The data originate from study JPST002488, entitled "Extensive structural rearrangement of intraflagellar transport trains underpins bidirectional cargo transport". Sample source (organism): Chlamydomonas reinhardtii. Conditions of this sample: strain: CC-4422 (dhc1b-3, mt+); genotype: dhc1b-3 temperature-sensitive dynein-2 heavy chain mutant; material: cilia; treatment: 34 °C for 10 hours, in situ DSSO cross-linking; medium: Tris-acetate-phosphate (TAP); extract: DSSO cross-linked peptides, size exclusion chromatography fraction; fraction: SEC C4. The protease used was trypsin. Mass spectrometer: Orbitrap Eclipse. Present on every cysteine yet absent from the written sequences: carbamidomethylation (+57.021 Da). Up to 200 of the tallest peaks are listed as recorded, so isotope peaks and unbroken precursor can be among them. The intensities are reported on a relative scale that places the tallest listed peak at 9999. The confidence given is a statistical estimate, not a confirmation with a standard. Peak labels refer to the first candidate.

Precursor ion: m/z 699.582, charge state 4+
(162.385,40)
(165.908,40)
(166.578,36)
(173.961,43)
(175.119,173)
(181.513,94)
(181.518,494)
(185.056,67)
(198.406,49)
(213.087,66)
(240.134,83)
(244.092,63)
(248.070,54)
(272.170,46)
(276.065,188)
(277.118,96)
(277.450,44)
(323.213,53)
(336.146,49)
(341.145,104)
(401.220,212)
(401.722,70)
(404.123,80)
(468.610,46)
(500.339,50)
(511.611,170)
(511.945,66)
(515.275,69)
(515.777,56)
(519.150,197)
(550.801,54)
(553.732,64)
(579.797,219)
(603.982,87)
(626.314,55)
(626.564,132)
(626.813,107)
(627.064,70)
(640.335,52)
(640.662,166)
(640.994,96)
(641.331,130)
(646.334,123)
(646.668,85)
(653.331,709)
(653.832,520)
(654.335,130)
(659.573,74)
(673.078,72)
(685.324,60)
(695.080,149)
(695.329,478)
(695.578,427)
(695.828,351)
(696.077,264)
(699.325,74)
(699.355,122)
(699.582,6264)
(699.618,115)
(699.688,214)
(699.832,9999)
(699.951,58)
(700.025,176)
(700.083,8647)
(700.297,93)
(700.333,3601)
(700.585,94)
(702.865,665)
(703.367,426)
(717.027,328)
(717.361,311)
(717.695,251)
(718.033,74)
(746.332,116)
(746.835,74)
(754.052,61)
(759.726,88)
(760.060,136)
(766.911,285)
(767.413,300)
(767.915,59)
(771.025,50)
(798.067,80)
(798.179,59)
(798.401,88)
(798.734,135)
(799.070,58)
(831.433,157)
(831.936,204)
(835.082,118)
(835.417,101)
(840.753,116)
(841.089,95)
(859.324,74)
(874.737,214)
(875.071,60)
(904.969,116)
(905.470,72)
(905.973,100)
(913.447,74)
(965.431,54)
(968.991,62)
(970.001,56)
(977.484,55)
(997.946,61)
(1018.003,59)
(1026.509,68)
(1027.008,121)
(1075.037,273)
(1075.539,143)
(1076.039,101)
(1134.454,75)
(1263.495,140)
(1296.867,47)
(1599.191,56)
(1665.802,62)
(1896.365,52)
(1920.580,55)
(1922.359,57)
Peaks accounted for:
- y1 +R, 175.119
- y7(2+), 401.220
- y9(2+) +VE, 515.275
- y10(2+) +E, 579.797
- y11(2+) +F, 653.331
- y12(2+) +V, 702.865
- y13(2+) +K, 766.911
- y13(3+), 511.611
- y14(2+) +E, 831.433
- y15(2+) +F, 904.969
- y16(2+) +Q, 968.991
- y16(3+), 646.334
- y17(2+) +D, 1026.509
- y18(2+) +P, 1075.037
- y18(3+), 717.027
- y19(3+) +K, 759.726
- y20(3+) +D, 798.067
- y21(3+) +Q, 840.753
- y22(4+) +D, 659.573
- b2 +CD, 276.065
- b3 +Q, 404.123
- b4 +D, 519.150
- b7 +KPD, 859.324
- b9 +QF, 1134.454
- b10 +E, 1263.495
- b16(2+), 997.946
- y8-NH3, 913.447
- y17-NH3(2+), 1018.003
- a2, 248.070
- parent-H2O(4+), 695.080
- parent-NH3(4+), 695.329
- parent(4+), 699.582
- int PD, 213.087
- int DQ, 244.092
- int FE, 277.118
- int PDQ, 341.145
- y7(2+) iso1, 401.722
- y13(3+) iso1, 511.945
- y9(2+) iso1, 515.777
- y16(3+) iso1, 646.668
- y11(2+) iso1, 653.832
- y11(2+) iso2, 654.335
- parent-NH3(4+) iso1, 695.578
- parent-NH3(4+) iso2, 695.828
- parent-NH3(4+) iso3, 696.077
- parent(4+) iso1, 699.832
- parent(4+) iso2, 700.083
- parent(4+) iso3, 700.333
- y12(2+) iso1, 703.367
- y18(3+) iso1, 717.361
- y18(3+) iso2, 717.695
- y18(3+) iso3, 718.033
- y19(3+) iso1, 760.060
- y13(2+) iso1, 767.413
- y13(2+) iso2, 767.915
- y20(3+) iso1, 798.401
- y20(3+) iso2, 798.734
- y20(3+) iso3, 799.070
- y14(2+) iso1, 831.936
- y21(3+) iso1, 841.089
- y15(2+) iso1, 905.470
- y15(2+) iso2, 905.973
- y17(2+) iso1, 1027.008
- y18(2+) iso1, 1075.539
- y18(2+) iso2, 1076.039
Sequence: CDQDKPDQFEKVFEVELANRGDR (firm)
Molecular formula: C118H183N35O42S; Monoisotopic mass: 2794.2981 Da; Share of listed intensity explained: 89%; Protein match: Intraflagellar transport protein 25 (IFT25, B8LIX8); Taxon: Chlamydomonas reinhardtii; Order taken from the database: V15-E16, L17-D22